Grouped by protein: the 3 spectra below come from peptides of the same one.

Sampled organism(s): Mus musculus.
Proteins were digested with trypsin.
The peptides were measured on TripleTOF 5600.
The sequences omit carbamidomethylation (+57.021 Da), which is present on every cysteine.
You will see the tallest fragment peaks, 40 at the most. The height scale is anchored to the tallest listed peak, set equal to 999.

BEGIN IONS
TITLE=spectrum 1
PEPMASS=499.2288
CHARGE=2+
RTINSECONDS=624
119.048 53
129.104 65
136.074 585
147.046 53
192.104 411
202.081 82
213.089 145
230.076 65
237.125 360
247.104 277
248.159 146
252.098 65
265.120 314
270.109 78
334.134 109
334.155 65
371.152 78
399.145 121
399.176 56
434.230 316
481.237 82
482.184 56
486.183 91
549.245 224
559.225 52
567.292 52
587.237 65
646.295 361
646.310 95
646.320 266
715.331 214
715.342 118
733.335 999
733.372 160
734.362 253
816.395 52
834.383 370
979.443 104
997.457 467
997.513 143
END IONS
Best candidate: YTSPDGETK - 99%
Explained peaks: imm Y 136.074; int PD 213.089; a2+ 237.125; b2-H2O+ 247.104; y2+ 248.159; b2+ 265.120; int PDG 270.109; b3-H2O+ 334.134; y4+ 434.230; y5+ 549.245; y6+ 646.310; y7-H2O+ 715.331; y7+ 733.335; y8+ 834.383

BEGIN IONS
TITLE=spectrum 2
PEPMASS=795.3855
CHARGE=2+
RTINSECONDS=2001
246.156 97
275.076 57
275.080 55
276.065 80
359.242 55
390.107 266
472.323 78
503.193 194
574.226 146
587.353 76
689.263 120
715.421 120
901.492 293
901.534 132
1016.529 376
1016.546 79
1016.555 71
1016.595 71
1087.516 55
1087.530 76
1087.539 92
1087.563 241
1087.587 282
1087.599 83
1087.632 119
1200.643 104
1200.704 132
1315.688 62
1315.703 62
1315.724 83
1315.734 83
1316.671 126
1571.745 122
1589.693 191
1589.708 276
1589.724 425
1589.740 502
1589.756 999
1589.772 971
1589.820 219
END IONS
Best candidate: NCDLADSVQDLLAR - 99%
Explained peaks: y2+ 246.156; b2+ 275.080; y3+ 359.242; b3+ 390.107; y4+ 472.323; b4+ 503.193; b5+ 574.226; y5+ 587.353; b6+ 689.263; y6+ 715.421; y9+ 1016.529; y10+ 1087.563; y11+ 1200.643; y12+ 1315.688; precursor+ 1589.756

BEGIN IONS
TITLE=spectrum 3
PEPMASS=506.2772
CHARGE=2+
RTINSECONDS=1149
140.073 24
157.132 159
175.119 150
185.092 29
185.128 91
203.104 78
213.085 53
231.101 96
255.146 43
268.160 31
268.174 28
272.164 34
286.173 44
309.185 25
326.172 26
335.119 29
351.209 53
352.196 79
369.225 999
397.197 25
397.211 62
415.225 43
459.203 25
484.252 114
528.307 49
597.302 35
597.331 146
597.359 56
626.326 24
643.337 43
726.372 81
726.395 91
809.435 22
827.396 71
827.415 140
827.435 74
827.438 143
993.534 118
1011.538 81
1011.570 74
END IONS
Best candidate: ALTEIDPPR - 99%
Explained peaks: a2+ 157.132; y1+ 175.119; int DP-CO 185.092; b2+ 185.128; int DP 213.085; y2-NH3+ 255.146; b3+ 286.173; int IDP 326.172; y3-NH3+ 352.196; y3+ 369.225; b4-H2O+ 397.211; b4+ 415.225; y4+ 484.252; b5+ 528.307; y5+ 597.331; b6+ 643.337; y6+ 726.372; y7+ 827.435

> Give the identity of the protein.
Tenascin-N (Tnn, Q80Z71).